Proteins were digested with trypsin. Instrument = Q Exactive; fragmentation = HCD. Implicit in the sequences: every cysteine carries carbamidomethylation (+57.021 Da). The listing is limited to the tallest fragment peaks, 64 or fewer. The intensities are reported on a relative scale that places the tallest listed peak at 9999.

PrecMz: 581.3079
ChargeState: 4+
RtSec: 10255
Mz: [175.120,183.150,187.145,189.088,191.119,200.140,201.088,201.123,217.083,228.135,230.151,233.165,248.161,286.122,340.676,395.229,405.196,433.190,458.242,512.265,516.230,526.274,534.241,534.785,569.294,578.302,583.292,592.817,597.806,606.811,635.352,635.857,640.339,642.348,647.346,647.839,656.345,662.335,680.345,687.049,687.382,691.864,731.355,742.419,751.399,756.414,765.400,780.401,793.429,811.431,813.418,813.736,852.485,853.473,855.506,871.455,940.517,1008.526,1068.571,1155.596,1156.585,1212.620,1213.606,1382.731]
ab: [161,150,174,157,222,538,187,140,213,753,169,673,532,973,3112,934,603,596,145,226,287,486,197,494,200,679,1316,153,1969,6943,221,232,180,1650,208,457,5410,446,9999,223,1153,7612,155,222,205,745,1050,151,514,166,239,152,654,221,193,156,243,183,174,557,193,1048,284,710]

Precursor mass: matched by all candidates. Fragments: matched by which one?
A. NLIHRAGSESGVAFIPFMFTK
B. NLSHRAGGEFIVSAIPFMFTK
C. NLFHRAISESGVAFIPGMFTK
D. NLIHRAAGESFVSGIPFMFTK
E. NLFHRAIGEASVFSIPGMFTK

Candidate C, NLFHRAISESGVAFIPGMFTK. Matching the b and y ions to the spectrum gives 4 for A, 5 for B, 20 for C, 6 for D and 12 for E.

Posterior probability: 99%
Interpreted peaks: 189.088 is int(SE-CO) | 200.140 is a2 | 201.123 is int(IS) | 217.083 is int(SE) | 228.135 is b2 | 230.151 is y2-H2O | 248.161 is y2 | 286.122 is int(PGM) | 340.676 is y6++ | 395.229 is y3 | 433.190 is int(PGMF) | 512.265 is b4 | 526.274 is y4 | 534.241 is int(PGMFT) | 534.785 is b9++ | 569.294 is b10-H2O++ | 578.302 is b10++ | 583.292 is y5 | 597.806 is b11-H2O++ | 606.811 is b11++ | 647.346 is b12-H2O++ | 647.839 is b12-NH3++ | 656.345 is b12++ | 662.335 is y6-H2O | 680.345 is y6 | 691.864 is b13++ | 765.400 is b14++ | 793.429 is y7 | 852.485 is b7 | 1068.571 is b9 | 1155.596 is b10 | 1212.620 is b11 | 1382.731 is b13